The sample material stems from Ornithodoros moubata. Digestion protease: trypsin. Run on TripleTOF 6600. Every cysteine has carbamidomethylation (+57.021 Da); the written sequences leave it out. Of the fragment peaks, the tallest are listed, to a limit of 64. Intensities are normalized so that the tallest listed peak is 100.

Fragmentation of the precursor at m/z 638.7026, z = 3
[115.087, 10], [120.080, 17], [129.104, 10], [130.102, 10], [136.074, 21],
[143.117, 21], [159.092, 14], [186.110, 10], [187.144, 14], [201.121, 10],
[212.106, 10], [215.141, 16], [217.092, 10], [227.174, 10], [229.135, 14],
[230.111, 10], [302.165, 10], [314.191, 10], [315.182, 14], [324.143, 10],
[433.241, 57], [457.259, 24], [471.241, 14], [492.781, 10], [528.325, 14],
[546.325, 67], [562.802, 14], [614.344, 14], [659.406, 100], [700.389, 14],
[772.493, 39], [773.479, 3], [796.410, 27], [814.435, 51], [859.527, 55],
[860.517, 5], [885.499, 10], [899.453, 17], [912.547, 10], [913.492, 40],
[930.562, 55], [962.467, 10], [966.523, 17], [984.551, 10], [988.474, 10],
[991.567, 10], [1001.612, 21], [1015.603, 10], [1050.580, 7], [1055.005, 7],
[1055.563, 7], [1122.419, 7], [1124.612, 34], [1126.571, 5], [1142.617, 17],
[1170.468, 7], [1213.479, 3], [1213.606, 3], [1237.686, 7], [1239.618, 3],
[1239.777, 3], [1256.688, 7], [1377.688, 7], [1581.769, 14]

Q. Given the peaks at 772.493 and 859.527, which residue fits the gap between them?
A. Between the peaks lies a gap of 87.034, matching serine (S), for which the residue mass is 87.032.

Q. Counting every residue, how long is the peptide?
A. 18 residues long.

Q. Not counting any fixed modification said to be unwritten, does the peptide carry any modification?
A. No, nothing to report.

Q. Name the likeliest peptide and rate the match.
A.
* ETLKLDNVAASILLTQGK (prob. 0.99)

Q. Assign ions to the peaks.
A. 129.104: y1-18, 187.144: int TL-28, 215.141: int TL, 227.174: int IL, 433.241: y4, 457.259: b8^2, 492.781: b9^2, 528.325: y5-18, 546.325: y5, 562.802: b11-18^2, 659.406: y6, 700.389: b6, 772.493: y7, 796.410: b7-18, 814.435: b7, 859.527: y8, 912.547: y9-18, 913.492: b8, 930.562: y9, 966.523: b9-18, 984.551: b9, 1001.612: y10, 1055.563: b10, 1124.612: b11-18, 1142.617: b11, 1237.686: b12-18

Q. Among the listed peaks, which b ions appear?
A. b6, b7, b8, b9, b10 and b11.

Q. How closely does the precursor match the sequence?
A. With a calculated m/z of 638.7017, the error comes to +1.4 ppm.